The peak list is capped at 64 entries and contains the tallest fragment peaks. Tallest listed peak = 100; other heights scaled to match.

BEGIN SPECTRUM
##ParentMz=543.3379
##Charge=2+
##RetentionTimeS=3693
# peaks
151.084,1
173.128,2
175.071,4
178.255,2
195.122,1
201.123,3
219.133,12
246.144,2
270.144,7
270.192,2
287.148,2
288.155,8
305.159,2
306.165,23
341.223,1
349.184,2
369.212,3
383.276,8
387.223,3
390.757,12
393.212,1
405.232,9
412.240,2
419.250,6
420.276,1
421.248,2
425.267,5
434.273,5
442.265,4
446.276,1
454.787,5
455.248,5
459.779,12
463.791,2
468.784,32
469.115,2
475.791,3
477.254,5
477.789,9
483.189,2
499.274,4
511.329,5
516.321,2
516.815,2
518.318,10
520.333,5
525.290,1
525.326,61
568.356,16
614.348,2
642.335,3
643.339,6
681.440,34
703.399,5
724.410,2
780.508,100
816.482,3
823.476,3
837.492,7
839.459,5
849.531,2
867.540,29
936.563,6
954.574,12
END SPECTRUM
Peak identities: 175.07 internal-SS, 201.12 y2-H2O, 219.13 y2, 270.19 b2, 288.16 y3-H2O, 306.17 y3, 341.22 b6^2, 383.28 b3, 387.22 y4-H2O, 390.76 b7^2, 405.23 y4, 425.27 b8-H2O^2, 434.27 b8^2, 468.78 b9-H2O^2, 477.79 b9^2, 518.32 y5, 568.36 b5, 681.44 b6, 703.40 y7, 780.51 b7, 816.48 y8, 849.53 b8-H2O, 867.54 b8, 936.56 b9-H2O, 954.57 b9
Assignment: RLIGQIVSSI [secure, 99%]
Modifications: none
Mass error: +0.7 ppm
Matched intensity: 66%
Bond coverage: 7 of 9
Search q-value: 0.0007
Precursor neutral mass: 1084.661 Da
Residues the ladder does not order: R1-L2, G4-Q5

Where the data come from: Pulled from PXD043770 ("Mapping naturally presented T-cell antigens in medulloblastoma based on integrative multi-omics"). This one is from Homo sapiens. Sample conditions: material: brain tumor tissue; clinical group: medulloblastoma; extract: HLA class I immunoprecipitation (W6/32). Undigested sample; no protease applied. The fragmentation method was CID, and the measurements were made on Orbitrap Fusion Lumos.